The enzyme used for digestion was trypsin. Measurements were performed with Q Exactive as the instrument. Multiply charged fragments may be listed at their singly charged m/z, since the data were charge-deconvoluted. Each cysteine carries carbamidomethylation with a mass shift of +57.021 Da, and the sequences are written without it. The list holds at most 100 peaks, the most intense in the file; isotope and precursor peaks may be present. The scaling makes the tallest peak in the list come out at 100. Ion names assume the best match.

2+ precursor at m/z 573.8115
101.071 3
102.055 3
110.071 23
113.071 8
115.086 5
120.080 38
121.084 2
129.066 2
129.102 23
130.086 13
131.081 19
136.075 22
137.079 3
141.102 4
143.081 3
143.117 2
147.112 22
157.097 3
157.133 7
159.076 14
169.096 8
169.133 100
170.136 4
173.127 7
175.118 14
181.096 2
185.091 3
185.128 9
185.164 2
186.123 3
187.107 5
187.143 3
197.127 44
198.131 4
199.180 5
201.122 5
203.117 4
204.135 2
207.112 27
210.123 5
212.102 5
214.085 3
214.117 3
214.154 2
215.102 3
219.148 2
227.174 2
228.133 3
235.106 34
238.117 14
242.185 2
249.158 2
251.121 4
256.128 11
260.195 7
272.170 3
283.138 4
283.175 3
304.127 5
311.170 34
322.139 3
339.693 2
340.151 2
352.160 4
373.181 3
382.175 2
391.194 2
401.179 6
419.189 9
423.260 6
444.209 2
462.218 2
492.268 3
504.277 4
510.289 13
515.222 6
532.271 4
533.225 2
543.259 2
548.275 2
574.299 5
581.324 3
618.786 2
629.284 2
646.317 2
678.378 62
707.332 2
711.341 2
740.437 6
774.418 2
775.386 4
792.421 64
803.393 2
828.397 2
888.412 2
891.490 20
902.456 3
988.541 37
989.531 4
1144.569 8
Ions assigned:
147.112 y1
260.195 y2
423.260 y3
510.289 y4
581.324 y5
678.378 y6
339.693 y6²⁺
792.421 y7
891.490 y8
988.541 y9
159.076 b2
256.128 b3
129.102 y1-H2O
130.086 y1-NH3
242.185 y2-H2O
774.418 y7-H2O
238.117 b3-H2O
548.275 b6-H2O
707.332 b8-NH3
131.081 a2
228.133 a3
283.138 internal-NPA
304.127 internal-ASY-H2O
311.170 internal-PVN
322.139 internal-ASY
419.189 internal-PASY
532.271 internal-PASYL
136.075 imm. Y
137.079 imm. Y+i
Peptide call: GTPVNPASYLK (99%)
PTMs: none | Formula: C52H83N13O16 | Monoisotopic mass: 1145.6081 Da | Mass error: +0.3 ppm | Share of listed intensity explained: 45% | Cleavages seen: 9 of 10 | Precursor neutral mass: 1145.608 Da